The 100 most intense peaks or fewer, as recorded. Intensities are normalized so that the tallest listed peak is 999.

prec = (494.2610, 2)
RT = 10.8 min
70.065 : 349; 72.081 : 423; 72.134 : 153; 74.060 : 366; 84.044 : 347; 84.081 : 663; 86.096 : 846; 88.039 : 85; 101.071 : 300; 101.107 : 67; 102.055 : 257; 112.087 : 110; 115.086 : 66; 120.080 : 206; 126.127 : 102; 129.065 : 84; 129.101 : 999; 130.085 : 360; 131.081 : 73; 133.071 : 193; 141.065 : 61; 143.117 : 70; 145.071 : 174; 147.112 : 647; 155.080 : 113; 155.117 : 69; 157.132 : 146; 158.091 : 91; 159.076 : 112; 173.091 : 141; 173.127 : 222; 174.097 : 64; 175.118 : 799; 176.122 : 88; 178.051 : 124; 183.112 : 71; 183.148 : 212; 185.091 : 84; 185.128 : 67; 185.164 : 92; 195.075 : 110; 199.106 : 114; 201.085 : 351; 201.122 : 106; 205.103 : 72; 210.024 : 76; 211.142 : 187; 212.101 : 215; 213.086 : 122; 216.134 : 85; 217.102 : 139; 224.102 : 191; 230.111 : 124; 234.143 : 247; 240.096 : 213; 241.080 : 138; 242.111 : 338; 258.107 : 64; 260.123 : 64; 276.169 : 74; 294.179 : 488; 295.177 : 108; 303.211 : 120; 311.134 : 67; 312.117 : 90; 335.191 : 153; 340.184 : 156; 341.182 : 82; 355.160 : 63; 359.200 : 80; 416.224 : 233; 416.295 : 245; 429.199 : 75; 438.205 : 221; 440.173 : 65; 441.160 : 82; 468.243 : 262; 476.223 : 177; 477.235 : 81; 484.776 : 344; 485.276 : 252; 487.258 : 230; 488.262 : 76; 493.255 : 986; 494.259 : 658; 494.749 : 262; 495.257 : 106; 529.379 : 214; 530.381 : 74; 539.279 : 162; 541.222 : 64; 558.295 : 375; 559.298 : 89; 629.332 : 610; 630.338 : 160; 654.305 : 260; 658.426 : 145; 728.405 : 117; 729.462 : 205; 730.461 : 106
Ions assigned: 70.065 (P immonium); 72.081 (V immonium); 74.060 (T immonium); 112.087 (R-NH3 immonium); 131.081 (a2); 141.065 (b2-H2O); 158.091 (y1-NH3); 159.076 (b2); 175.118 (y1); 176.122 (y1 M+1); 242.111 (b3-H2O); 260.123 (b3); 341.182 (b4-H2O); 359.200 (y3); 416.224 (y4); 487.258 (y5); 488.262 (y5 M+1); 494.259 (precursor++); 558.295 (y6); 559.298 (y6 M+1); 629.332 (b8); 630.338 (b8 M+1); 728.405 (y8)
ID: GTTVAAAGPSR
Chance of being right: 99%
Modifications: none
Calculated monoisotopic mass: 986.5145 Da
Error: -7.1 ppm
Matched intensity: 27%
Cleavages seen: 7 of 10
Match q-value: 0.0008
Measured neutral mass: 986.507 Da
Residues whose order the peaks leave open: G1-T2, V4-A5, P9-S10
Further peaks fit a co-eluting peptide: QEAEIIKR (2+), giving 258.107 (b2); 303.211 (y2); 416.295 (y3); 529.379 (y4); 658.426 (y5); 729.462 (y6)

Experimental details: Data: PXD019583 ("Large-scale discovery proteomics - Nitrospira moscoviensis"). Organism: Nitrospira moscoviensis. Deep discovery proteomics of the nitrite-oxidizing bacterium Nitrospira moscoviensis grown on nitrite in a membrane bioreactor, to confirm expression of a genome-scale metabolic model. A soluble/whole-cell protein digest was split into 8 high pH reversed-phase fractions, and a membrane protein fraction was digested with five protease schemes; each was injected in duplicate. Conditions of this sample: run type: fraction series; strain: M-1; genome: NZ_CP011801.1; material: cells; medium: NOB mineral salts medium with nitrite; setting: membrane bioreactor, steady state; extract: soluble protein fraction, high pH reversed-phase fractionated; fraction: high pH fraction 1. For digestion, trypsin was used. The measurements were made on Q Exactive.